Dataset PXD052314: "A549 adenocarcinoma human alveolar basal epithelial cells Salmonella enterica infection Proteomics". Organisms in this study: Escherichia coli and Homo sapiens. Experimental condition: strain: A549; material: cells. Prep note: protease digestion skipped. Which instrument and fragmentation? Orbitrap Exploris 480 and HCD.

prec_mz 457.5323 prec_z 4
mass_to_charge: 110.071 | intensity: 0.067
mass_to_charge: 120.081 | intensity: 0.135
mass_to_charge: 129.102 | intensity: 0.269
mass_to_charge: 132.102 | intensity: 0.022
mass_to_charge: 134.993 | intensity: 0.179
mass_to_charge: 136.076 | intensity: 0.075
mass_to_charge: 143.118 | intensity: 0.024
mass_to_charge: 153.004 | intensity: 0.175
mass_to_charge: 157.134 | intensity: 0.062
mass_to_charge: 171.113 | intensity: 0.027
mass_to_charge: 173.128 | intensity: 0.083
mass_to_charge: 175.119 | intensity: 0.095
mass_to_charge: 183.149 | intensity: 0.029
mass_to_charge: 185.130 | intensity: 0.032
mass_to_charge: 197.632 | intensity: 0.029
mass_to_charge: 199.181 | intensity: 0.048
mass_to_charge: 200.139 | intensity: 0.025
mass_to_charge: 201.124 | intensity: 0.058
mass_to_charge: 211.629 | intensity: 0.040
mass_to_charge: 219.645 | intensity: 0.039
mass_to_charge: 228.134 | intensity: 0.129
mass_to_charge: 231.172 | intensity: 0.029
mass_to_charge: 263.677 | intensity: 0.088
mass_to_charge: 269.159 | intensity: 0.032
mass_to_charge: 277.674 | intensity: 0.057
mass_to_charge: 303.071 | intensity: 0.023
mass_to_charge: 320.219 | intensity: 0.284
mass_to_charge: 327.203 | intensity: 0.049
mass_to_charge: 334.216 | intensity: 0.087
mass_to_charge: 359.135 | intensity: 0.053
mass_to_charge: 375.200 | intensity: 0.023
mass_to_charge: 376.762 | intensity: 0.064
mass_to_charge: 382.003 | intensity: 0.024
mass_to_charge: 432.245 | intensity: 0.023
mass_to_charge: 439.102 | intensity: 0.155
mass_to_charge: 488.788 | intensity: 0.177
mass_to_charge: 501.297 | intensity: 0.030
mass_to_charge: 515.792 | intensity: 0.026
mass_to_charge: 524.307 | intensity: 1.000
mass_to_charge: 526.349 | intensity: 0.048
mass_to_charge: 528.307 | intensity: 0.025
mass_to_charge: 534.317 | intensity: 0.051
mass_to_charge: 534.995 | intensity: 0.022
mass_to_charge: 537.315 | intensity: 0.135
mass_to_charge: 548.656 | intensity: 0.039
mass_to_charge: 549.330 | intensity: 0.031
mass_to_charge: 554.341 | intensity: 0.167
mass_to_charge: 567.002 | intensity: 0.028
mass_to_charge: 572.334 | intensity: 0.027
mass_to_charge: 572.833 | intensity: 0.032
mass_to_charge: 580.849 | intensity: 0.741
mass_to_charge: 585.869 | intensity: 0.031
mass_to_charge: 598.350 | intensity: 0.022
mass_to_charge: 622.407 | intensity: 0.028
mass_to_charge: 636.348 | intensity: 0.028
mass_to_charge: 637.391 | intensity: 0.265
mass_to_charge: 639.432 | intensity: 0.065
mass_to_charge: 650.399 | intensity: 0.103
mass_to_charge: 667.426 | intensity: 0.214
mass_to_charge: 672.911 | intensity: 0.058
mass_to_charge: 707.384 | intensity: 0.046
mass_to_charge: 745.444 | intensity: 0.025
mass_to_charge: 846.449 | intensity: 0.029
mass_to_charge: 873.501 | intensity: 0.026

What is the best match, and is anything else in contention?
{"KRTPALIALRYQLQR": 0.99}

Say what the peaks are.
136.076 [imm Y], 157.134 [int AL-CO], 175.119 [y1], 185.130 [int AL], 269.159 [b5-NH3++], 277.674 [b5++], 334.216 [b6++], 432.245 [y6++], 488.788 [y7++], 515.792 [y8-NH3++], 524.307 [y8++], 526.349 [a5], 537.315 [b5-NH3], 554.341 [b5], 572.334 [y9-NH3++], 572.833 [y9-NH3++ 13C], 580.849 [y9++], 637.391 [y10++], 639.432 [a6], 650.399 [b6-NH3], 667.426 [b6], 672.911 [y11++], 707.384 [y5]